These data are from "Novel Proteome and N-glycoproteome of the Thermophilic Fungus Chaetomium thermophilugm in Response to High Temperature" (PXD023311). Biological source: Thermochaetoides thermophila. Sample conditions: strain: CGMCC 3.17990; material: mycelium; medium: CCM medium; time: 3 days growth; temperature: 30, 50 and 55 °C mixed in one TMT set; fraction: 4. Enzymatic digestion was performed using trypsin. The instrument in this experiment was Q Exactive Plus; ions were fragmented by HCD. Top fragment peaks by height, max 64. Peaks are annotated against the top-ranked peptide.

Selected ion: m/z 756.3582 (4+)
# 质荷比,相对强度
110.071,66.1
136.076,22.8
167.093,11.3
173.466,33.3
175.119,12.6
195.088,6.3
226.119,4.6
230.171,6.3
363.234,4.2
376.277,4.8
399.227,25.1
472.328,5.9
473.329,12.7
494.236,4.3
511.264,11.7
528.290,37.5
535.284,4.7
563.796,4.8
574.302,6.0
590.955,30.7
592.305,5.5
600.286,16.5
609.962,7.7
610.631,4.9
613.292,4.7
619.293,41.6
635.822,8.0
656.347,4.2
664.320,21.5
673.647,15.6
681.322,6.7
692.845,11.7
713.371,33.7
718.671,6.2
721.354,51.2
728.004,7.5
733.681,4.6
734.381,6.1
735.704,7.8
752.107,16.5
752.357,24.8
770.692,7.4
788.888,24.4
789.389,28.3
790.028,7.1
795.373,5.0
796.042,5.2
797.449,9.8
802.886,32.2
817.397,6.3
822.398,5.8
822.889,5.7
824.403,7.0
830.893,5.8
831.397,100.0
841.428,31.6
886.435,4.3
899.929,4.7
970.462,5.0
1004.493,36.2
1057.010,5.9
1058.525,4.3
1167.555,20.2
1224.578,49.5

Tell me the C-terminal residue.
Arginine (R).

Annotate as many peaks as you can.
175.119 -> y1 +R, 528.290 -> y4 +PQQ, 656.347 -> y5 +Q, 713.371 -> y6 +G, 841.428 -> y7 +Q, 1004.493 -> y8 +Y, 1167.555 -> y9 +Y, 1224.578 -> y10 +G, 681.322 -> y11++ +H, 797.449 -> b5, 399.227 -> b5++, 535.284 -> b8++ +GSQ, 563.796 -> b9++ +G, 592.305 -> b10++ +G, 635.822 -> b11++ +S, 692.845 -> b13++ +GG, 721.354 -> b14++ +G, 802.886 -> b15++ +Y, 831.397 -> b16++ +G, 899.929 -> b17++ +H, 600.286 -> b17+++, 619.293 -> b18+++ +G, 673.647 -> b19+++ +Y, 728.004 -> b20+++ +Y, 770.692 -> b21+++ +Q, 511.264 -> y4-NH3, 824.403 -> y7-NH3, 494.236 -> y8-NH3++, 822.398 -> b16-H2O++, 822.889 -> b16-NH3++, 752.107 -> p-NH3++++, 167.093 -> internal GH-CO, 195.088 -> internal GH, 226.119 -> internal QP, 110.071 -> Imm-H, 136.076 -> Imm-Y, 230.171 -> whole tag, 752.357 -> p-NH3++++ isotope

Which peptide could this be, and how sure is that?
(tmt)-QRPADGSQGGSGGGYGHGYYQGQPQQR - secure, 99%